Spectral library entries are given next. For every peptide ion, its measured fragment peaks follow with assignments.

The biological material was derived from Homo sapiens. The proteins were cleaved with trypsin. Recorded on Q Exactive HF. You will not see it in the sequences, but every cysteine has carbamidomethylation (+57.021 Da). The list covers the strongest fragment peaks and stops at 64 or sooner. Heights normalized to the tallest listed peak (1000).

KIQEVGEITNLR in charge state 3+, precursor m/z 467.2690
110.07 | 360
115.09 | 92
120.08 | 1000
129.07 | 42
129.10 | 366
130.05 | 46
130.09 | 104
131.08 | 55
136.08 | 102
141.07 | 54
147.11 | 142
157.13 | 65
158.09 | 59 <y1-NH3>
159.08 | 64
159.09 | 57
173.09 | 90
173.13 | 127
175.12 | 261 <y1>
177.10 | 48
183.11 | 40
186.13 | 71
187.07 | 72
187.15 | 65
191.12 | 411
197.13 | 55
199.18 | 89
201.09 | 96
201.12 | 85
215.14 | 57
219.11 | 318
223.16 | 132
226.12 | 65
251.15 | 141
258.11 | 80
288.21 | 84 <y2>
307.15 | 65
322.19 | 45
323.13 | 87
332.24 | 80
340.16 | 61
359.71 | 60
402.25 | 179 <y3>
465.25 | 120
471.20 | 120
499.29 | 109 <b4>
503.30 | 521 <y4>
507.26 | 74
548.31 | 87
566.30 | 56
587.32 | 47
594.29 | 236
598.36 | 46 <b5>
605.33 | 349
616.38 | 214 <y5>
620.34 | 65
655.38 | 68 <b6>
700.41 | 46 <p^2+>
707.32 | 47
718.41 | 479
733.44 | 60
747.42 | 54
784.42 | 158 <b7>
789.45 | 253
802.44 | 118 <y7>
Estimated confidence: secure

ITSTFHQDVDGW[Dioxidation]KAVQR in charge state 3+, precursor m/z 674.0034
110.07 | 444 <immonium H>
120.08 | 113 <immonium F>
129.10 | 477
142.12 | 241
161.09 | 69 <internal TS-CO>
175.12 | 350 <y1>
187.14 | 532 <a2>
189.09 | 76 <internal TS>
197.13 | 139 <b2-H2O>
215.14 | 284 <b2>
266.12 | 112
272.13 | 95 <internal VDG>
276.10 | 74 <internal GW[Dioxidation]>
284.16 | 76 <b3-H2O>
285.14 | 109 <internal FH>
286.15 | 65 <y2-NH3>
292.68 | 199 <y5-NH3^2+>
301.19 | 552 <y5^2+>
303.18 | 161 <y2>
381.15 | 67 <internal HQD>
402.25 | 253 <y3>
429.74 | 96
438.74 | 74 <y7^2+>
473.21 | 78 <internal STFH>
473.29 | 736 <y4>
546.28 | 73
574.27 | 85
595.25 | 105
601.28 | 74 <b11^2+>
601.38 | 1000 <y5>
602.63 | 68 <y15^3+>
636.31 | 74
636.64 | 103
639.36 | 89
658.32 | 85 <y11-H2O^2+>
658.83 | 131 <y11-NH3^2+>
659.34 | 70
667.34 | 87 <y11^2+>
702.32 | 68
716.30 | 102
726.86 | 107 <y12-H2O^2+>
735.86 | 396 <y12^2+>
809.39 | 151 <y13^2+>
815.40 | 83
817.35 | 76
859.92 | 91 <y14^2+>
870.34 | 77
876.47 | 316 <y7>
894.43 | 101 <y15-H2O^2+>
894.93 | 130 <y15-NH3^2+>
903.43 | 336 <y15^2+>
930.42 | 167
944.96 | 85 <y16-H2O^2+>
953.96 | 277 <y16^2+>
991.50 | 212 <y8>
1031.45 | 84
1090.57 | 148 <y9>
1144.54 | 109 <b10>
1205.59 | 287 <y10>
1306.53 | 75
1315.63 | 76
1316.64 | 103 <y11-NH3>
1333.66 | 248 <y11>
1419.61 | 82 <b12>
Estimated confidence: probable